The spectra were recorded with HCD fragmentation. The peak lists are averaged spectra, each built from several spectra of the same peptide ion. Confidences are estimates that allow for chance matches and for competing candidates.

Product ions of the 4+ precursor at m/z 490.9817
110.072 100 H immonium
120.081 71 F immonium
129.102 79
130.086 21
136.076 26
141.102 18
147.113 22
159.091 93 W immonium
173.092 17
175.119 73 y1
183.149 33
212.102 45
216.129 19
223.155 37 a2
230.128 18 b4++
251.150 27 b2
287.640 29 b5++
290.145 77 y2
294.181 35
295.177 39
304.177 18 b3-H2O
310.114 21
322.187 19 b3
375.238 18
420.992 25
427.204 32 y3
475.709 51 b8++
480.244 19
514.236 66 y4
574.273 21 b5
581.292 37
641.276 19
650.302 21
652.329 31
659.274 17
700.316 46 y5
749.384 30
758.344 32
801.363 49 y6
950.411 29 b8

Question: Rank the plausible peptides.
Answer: HIAHDFNDPLTWSHN[+0.9840]R
Conf.: 99%